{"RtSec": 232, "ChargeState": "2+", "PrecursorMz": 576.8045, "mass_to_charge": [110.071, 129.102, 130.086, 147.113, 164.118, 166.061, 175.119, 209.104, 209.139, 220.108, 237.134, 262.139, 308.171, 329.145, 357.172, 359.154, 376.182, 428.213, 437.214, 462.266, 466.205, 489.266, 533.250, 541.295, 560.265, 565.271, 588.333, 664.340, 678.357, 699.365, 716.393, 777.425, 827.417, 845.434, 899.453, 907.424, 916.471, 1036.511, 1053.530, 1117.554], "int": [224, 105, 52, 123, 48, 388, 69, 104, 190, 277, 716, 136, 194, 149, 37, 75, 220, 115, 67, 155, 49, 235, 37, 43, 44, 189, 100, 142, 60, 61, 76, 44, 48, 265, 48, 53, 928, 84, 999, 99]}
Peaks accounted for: 1053.530 (y9+), 916.471 (y8+), 237.134 (b2+), 845.434 (y7+), 489.266 (y4+), 110.071 (immonium H), 376.182 (y3+), 308.171 (b3+), 209.139 (a2+), 565.271 (b5+), 329.145 (internal AEQ), 664.340 (b6+), 262.139 (y2+), 147.113 (y1+), 428.213 (internal AEQV), 129.102 (y1-H2O+), 209.104 (internal HA), 588.333 (y5+), 1036.511 (y9-NH3+), 716.393 (y6+), 359.154 (y3-NH3+), 437.214 (b4+), 699.365 (y6-NH3+), 130.086 (y1-NH3+), 466.205 (internal HAEQ), 827.417 (y7-H2O+), 899.453 (y8-NH3+), 777.425 (b7+)
First choice: VHAEQVLNDK - 99%
Calculated monoisotopic mass: 1151.5935 Da | Share of listed intensity explained: 81% | Observed mass: 1151.594 Da | Order not shown by the fragments: none

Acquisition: The sample: material: cells. Proteolysis: trypsin. Data were collected on Orbitrap Fusion Lumos.